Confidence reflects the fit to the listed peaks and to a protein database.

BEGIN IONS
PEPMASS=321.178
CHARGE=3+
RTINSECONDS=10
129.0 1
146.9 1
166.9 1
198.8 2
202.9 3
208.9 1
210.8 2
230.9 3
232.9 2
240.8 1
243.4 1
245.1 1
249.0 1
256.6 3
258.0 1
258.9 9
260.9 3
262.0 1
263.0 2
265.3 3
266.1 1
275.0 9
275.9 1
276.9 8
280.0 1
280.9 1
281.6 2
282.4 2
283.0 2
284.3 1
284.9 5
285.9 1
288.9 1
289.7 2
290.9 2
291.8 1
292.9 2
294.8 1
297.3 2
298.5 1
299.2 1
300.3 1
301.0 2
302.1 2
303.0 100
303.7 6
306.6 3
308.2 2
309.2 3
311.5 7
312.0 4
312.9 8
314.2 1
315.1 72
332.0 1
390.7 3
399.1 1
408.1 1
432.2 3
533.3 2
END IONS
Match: GTPHHVSVK
Match confidence: 0.30
Lower-ranked matches: -
Observed mass: 960.512 Da
Peak annotations: {"315.1": "b6^2+", "432.2": "y4"}

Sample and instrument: Organism of origin: Homo sapiens. The study asks which serum proteins travel with IgA1 in circulating immune complexes in IgA nephropathy. Serum IgA1 from patients and healthy controls was purified and separated by size exclusion chromatography into three molecular forms: immune complexes, polymeric IgA1 and monomeric IgA1. Each form was proteolytically digested and its proteome profiled by LC-MS. Conditions of this sample: material: blood serum; extract: monomeric IgA1 fraction. The proteins underwent trypsin digestion. Measurements were performed with LTQ Orbitrap Velos as the instrument. Low-resolution MS/MS; allow 0.5 m/z on fragment masses.